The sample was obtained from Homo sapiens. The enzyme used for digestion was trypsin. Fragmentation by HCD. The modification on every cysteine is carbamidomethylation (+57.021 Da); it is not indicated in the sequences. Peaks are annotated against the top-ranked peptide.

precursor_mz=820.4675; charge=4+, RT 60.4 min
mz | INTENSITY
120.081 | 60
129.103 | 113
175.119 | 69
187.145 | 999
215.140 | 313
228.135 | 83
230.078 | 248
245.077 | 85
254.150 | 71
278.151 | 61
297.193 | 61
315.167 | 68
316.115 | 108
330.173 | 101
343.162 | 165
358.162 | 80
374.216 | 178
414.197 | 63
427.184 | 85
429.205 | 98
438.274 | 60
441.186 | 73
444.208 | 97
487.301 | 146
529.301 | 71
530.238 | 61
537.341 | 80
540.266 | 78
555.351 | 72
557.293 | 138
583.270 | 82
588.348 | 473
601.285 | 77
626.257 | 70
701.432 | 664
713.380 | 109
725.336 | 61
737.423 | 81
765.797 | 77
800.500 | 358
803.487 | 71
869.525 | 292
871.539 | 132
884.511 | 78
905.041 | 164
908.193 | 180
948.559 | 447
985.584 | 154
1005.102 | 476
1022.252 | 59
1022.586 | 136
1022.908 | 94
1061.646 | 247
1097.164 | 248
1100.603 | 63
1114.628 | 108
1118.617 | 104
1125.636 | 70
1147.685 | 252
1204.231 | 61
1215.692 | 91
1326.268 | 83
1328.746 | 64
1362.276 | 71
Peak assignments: {"y7": 737.42, "y12": 1215.69, "y17^2": 869.53, "y18^2 +A": 905.04, "y19^2 +S": 948.56, "y20^2 +L": 1005.10, "y21^2 +I": 1061.65, "y22^2 +A": 1097.16, "y23^2 +T": 1147.69, "y24^2 +L": 1204.23, "y26^2 +DE": 1326.27, "y26^3": 884.51, "y27^3 +A": 908.19, "y30^3 +DNL": 1022.25, "b2 +TL": 215.14, "b4 +DN": 444.21, "b5 +L": 557.29, "y1-H2O": 129.10, "b4-NH3": 427.18, "b5-NH3": 540.27, "a2": 187.15, "a5": 529.30, "int. NL": 228.14, "int. DN": 230.08, "int. DE": 245.08, "int. PAK": 297.19, "int. ADE": 316.12, "int. LDN": 343.16, "int. DEL": 358.16, "int. DNLA": 414.20, "imm F": 120.08, "y30^3 iso1": 1022.59}
Rank 1: TLDNLADELTAILSAPAKLIGHGVKGVSSLFK
Estimated probability: 90%
Alternatives: none in contention
Modifications: none
Precursor error: +3.8 ppm
Matched intensity: 59%
Bonds covered: 14 of 31
Taxon: Homo sapiens
Neutral mass: 3277.841 Da